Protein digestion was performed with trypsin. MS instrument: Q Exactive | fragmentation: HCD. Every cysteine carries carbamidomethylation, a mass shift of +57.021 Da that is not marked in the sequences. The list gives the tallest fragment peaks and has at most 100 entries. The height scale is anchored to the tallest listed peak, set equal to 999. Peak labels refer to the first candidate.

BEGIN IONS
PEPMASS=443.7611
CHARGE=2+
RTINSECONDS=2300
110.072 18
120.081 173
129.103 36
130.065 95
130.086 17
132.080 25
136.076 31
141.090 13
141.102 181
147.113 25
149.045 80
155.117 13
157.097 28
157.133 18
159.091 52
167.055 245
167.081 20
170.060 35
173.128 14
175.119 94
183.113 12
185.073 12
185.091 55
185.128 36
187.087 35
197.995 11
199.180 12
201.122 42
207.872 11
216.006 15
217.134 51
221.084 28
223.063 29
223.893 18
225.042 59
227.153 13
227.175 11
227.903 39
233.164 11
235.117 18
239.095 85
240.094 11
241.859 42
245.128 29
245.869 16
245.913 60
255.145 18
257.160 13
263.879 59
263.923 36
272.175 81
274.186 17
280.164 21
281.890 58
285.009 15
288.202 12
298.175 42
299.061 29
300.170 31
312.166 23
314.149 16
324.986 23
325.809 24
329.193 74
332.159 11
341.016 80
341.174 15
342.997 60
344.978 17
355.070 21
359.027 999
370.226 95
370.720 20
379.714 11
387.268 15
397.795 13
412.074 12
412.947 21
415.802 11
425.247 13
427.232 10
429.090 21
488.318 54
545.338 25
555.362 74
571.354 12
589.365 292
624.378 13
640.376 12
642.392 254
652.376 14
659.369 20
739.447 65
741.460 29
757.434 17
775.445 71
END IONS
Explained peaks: imm. F = 120.081, y1 = 175.119, a2 = 217.134, b2 = 245.128, y2-NH3 = 255.145, int(PSI-H2O) = 280.164, int(PSI) = 298.175, y3-NH3 = 312.166, b3-H2O = 314.149, y3 = 329.193, b3 = 332.159, y7++ = 370.226, y4-NH3 = 425.247, b4-H2O = 427.232, y5 = 555.362, y6-H2O = 624.378, y6 = 642.392, y7 = 739.447
ID: FPSIIGPR, probability 99%
Calculated monoisotopic mass: 885.5072 Da | Mass error: +0.5 ppm | Bond coverage: 5 of 7 | Residues whose order the peaks leave open: G6-P7